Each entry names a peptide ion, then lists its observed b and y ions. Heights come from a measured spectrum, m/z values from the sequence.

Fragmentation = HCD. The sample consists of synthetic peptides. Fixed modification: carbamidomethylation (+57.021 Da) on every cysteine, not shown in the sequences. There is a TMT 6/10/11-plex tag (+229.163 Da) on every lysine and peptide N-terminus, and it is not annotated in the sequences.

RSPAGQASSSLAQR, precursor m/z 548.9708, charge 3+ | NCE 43
175.119; I=97 (y(1))
193.639; I=25 (b(1)²⁺)
237.155; I=15 (b(2)²⁺)
244.153; I=3 (y(4)²⁺)
303.178; I=15 (y(2))
321.200; I=10 (b(4)²⁺)
349.711; I=29 (b(5)²⁺)
374.215; I=46 (y(3))
386.271; I=13 (b(1))
413.740; I=100 (b(6)²⁺)
449.259; I=35 (b(7)²⁺)
473.303; I=5 (b(2))
487.299; I=33 (y(4))
492.775; I=29 (b(8)²⁺)
536.291; I=40 (b(9)²⁺)
574.331; I=57 (y(5))
579.807; I=99 (b(10)²⁺)
586.805; I=2 (y(12)²⁺)
636.349; I=29 (b(11)²⁺)
641.393; I=7 (b(4))
661.363; I=65 (y(6))
671.867; I=16 (b(12)²⁺)
698.415; I=22 (b(5))
735.897; I=13 (b(13)²⁺)
748.395; I=91 (y(7))
819.432; I=58 (y(8))
826.473; I=12 (b(6))
897.510; I=2 (b(7))
947.490; I=6 (y(9))
1004.512; I=12 (y(10))
1075.549; I=4 (y(11))
1158.606; I=5 (b(10))
1172.602; I=10 (y(12))
1259.634; I=3 (y(13))
1342.728; I=2 (b(12))

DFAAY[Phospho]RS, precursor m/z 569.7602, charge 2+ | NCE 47
106.050; I=6 (y(1))
262.151; I=9 (y(2))
345.197; I=82 (b(1))
492.266; I=63 (b(2))
505.181; I=6 (y(3))
563.303; I=100 (b(3))
576.218; I=8 (y(4))
634.340; I=55 (b(4))
647.255; I=12 (y(5))
794.323; I=34 (y(6))

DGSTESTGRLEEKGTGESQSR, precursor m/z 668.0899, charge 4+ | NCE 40
175.119; I=100 (y(1))
262.151; I=20 (y(2))
345.197; I=50 (b(1))
402.219; I=20 (b(2))
477.242; I=70 (y(4))
489.251; I=40 (b(3))
560.775; I=40 (b(9)²⁺)
589.820; I=40 (y(9)²⁺)
590.298; I=60 (b(4))
617.317; I=10 (b(10)²⁺)
651.006; I=60 (y(16)³⁺)
654.341; I=60 (y(10)²⁺)
663.306; I=20 (y(6))
681.839; I=30 (b(11)²⁺)
688.692; I=10 (b(16)³⁺)
718.863; I=40 (y(11)²⁺)
719.341; I=90 (b(5))
731.706; I=40 (b(17)³⁺)
746.360; I=20 (b(12)²⁺)
760.717; I=20 (b(18)³⁺)
764.353; I=10 (y(7))
775.405; I=50 (y(12)²⁺)
775.721; I=50 (y(20)³⁺)
803.403; I=20 (b(19)³⁺)
806.373; I=20 (b(6))
821.375; I=30 (y(8))
832.414; I=60 (b(20)³⁺)

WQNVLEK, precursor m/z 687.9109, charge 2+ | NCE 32
376.276; I=100 (y(1))
416.250; I=89 (b(1))
505.318; I=49 (y(2))
544.308; I=49 (b(2))
618.402; I=76 (y(3))
658.351; I=42 (b(3))
717.471; I=27 (y(4))
757.419; I=57 (b(4))
831.514; I=50 (y(5))
870.503; I=28 (b(5))
959.572; I=53 (y(6))
999.546; I=35 (b(6))

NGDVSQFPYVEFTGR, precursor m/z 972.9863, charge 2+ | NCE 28
175.119; I=7 (y(1))
232.140; I=5 (y(2))
333.188; I=8 (y(3))
344.213; I=19 (b(1))
401.235; I=7 (b(2))
480.257; I=31 (y(4))
516.262; I=100 (b(3))
609.299; I=14 (y(5))
615.330; I=28 (b(4))
702.362; I=16 (b(5))
708.367; I=4 (y(6))
830.421; I=30 (b(6))
968.484; I=46 (y(8))
977.489; I=54 (b(7))
1115.552; I=18 (y(9))
1237.605; I=11 (b(9))
1243.611; I=9 (y(10))
1330.643; I=24 (y(11))
1336.673; I=12 (b(10))
1429.711; I=57 (y(12))
1465.716; I=14 (b(11))
1601.759; I=8 (y(14))

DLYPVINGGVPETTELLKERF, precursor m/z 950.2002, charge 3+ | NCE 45
322.187; I=8 (y(2))
345.197; I=100 (b(1))
451.230; I=2 (y(3))
458.281; I=62 (b(2))
517.832; I=1 (y(6)²⁺)
621.345; I=65 (b(3))
718.397; I=11 (b(4))
796.448; I=3 (y(11)²⁺)
808.488; I=2 (y(4))
817.466; I=18 (b(5))
921.572; I=1 (y(5))
930.550; I=2 (b(6))
1034.656; I=2 (y(6))
1044.593; I=1 (b(7))
1158.636; I=1 (b(9))
1264.746; I=1 (y(8))
1365.794; I=1 (y(9))
1591.889; I=3 (y(11))

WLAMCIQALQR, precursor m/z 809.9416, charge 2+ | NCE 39
175.119; I=71 (y(1))
303.178; I=7 (y(2))
416.250; I=100 (b(1))
487.299; I=13 (y(4))
529.334; I=57 (b(2))
600.371; I=55 (b(3))
615.357; I=9 (y(5))
728.441; I=12 (y(6))
731.411; I=38 (b(4))
888.472; I=16 (y(7))
891.442; I=48 (b(5))
1004.526; I=14 (b(6))
1019.513; I=16 (y(8))
1090.550; I=50 (y(9))
1132.584; I=11 (b(7))
1203.634; I=60 (y(10))

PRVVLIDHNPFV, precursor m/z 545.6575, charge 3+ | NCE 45
242.166; I=4 (b(2)²⁺)
265.155; I=8 (y(2))
341.234; I=3 (b(4)²⁺)
362.207; I=5 (y(3))
397.776; I=11 (b(5)²⁺)
454.318; I=5 (b(6)²⁺)
511.832; I=100 (b(7)²⁺)
580.361; I=7 (b(8)²⁺)
637.383; I=4 (b(9)²⁺)
681.461; I=3 (b(4))
794.545; I=6 (b(5))
907.629; I=2 (b(6))
1022.656; I=19 (b(7))

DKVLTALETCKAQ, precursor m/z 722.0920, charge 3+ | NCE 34
147.076; I=10 (y(1))
345.197; I=74 (b(1))
351.731; I=16 (b(2)²⁺)
401.265; I=35 (b(3)²⁺)
457.807; I=51 (b(4)²⁺)
508.331; I=62 (b(5)²⁺)
543.850; I=84 (b(6)²⁺)
575.371; I=14 (y(3))
600.392; I=100 (b(7)²⁺)
664.913; I=49 (b(8)²⁺)
702.455; I=6 (b(2))
715.437; I=16 (b(9)²⁺)
735.402; I=19 (y(4))
795.452; I=4 (b(10)²⁺)
801.523; I=7 (b(3))
836.450; I=30 (y(5))
910.539; I=7 (y(12)²⁺)
914.608; I=7 (b(4))
965.492; I=24 (y(6))
1015.655; I=5 (b(5))
1078.576; I=10 (y(7))
1086.692; I=6 (b(6))
1149.614; I=10 (y(8))
1199.776; I=8 (b(7))
1250.661; I=8 (y(9))
1328.819; I=4 (b(8))
1363.745; I=4 (y(10))

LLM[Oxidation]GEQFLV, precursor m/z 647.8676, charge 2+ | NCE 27
118.086; I=2 (y(1))
231.170; I=33 (y(2))
343.254; I=3 (b(1))
378.239; I=3 (y(3))
456.338; I=9 (b(2))
603.374; I=22 (b(3))
660.395; I=9 (b(4))
789.438; I=29 (b(5))
917.496; I=100 (b(6))
1064.565; I=73 (b(7))
1177.649; I=3 (b(8))